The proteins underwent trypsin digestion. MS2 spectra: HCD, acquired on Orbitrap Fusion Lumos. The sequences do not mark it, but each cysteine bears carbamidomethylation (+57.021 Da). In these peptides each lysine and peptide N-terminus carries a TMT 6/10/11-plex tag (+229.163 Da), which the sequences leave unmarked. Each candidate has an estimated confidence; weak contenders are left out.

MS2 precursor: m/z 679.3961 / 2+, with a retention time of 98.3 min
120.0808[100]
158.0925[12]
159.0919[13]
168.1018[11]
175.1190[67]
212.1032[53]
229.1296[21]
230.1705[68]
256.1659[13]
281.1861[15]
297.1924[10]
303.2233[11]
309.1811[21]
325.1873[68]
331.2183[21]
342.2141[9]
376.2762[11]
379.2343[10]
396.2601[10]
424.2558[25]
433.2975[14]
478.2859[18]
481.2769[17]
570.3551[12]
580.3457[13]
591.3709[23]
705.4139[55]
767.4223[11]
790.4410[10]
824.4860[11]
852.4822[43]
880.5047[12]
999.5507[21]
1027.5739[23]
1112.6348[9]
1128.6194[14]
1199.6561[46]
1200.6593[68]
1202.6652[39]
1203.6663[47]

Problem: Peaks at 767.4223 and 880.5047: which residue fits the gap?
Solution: The separation is 113.0824, consistent with leucine or isoleucine (L/I) at residue mass 113.0841.

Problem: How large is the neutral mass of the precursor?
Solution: 1356.778 Da; that is (m/z − 1.00728) times 2.

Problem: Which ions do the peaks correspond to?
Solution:
175.1190,y1
767.4223,y6
880.5047,y7
1027.5739,y8
331.2183,b1
478.2859,b2
591.3709,b3
705.4139,b4
852.4822,b5
999.5507,b6
1112.6348,b7
158.0925,y1-NH3
229.1296,y2-NH3
342.2141,y3-NH3
303.2233,a1
824.4860,a5
120.0808,imm F
230.1705,cleaved tag

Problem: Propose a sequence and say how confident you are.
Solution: TFLNFFLAR
How sure: very strong
Not ruled out: -

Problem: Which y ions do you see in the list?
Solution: y1, y6, y7 and y8.